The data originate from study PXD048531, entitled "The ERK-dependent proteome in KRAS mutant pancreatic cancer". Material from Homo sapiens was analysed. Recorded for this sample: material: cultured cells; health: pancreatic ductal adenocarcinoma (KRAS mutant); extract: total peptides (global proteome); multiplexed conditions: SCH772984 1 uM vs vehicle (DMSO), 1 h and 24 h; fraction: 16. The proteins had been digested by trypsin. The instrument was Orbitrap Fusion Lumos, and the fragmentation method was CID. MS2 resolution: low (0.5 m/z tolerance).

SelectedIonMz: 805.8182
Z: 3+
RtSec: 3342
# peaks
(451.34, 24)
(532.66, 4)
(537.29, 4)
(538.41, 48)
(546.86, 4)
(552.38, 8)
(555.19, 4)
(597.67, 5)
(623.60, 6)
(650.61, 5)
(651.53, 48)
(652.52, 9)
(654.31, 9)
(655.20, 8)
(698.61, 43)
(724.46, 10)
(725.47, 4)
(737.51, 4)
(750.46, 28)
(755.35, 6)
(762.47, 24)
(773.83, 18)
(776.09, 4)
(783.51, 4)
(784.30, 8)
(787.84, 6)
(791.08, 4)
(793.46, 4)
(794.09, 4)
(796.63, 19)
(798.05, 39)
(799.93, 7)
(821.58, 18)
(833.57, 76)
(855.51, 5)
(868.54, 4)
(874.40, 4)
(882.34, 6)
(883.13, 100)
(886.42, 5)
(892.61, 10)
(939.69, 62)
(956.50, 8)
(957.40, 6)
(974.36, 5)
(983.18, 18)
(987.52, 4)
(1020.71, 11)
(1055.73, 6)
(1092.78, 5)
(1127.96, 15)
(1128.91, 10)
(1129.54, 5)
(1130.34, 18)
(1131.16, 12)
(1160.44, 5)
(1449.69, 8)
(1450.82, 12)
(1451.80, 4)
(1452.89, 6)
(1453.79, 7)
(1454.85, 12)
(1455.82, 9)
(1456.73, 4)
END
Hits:
- [TMTpro]-K[TMTpro]QGGITSDQAAVISK[TMTpro] (near certain)
Modifications: a TMTpro tag on the N-terminus, a TMTpro tag on K1 and a TMTpro tag on K15
Formula: C87[13C]21H186N22[15N]6O32
Calculated mass: 2414.4315 Da
Precursor error: +0.5 ppm
Explained intensity: 64%
Cleavages seen: 10 of 14
From protein: COMM domain-containing protein 1 (COMMD1, Q8N668)
Position in protein: 82-96
Taxon: Homo sapiens
Fragment ions:
| m/z | ion |
|---|---|
| 883.13 | b12++ |
| 833.57 | b11++ |
| 939.69 | b13++ |
| 538.41 | y2+ |
| 651.53 | y3+ |
| 698.61 | b8++ |
| 798.05 | b10++ |
| 750.46 | y4+ |
| 762.47 | b9++ |
| 451.34 | y1+ |
| 983.18 | b14++ |
| 821.58 | y5+ |
| 1020.71 | y7+ |
| 892.61 | y6+ |
| 652.52 | y3+ isotope |
| 1092.78 | b5+ |
| 546.86 | b5++ |
| 776.09 | y13++ |
| 737.51 | b1+ |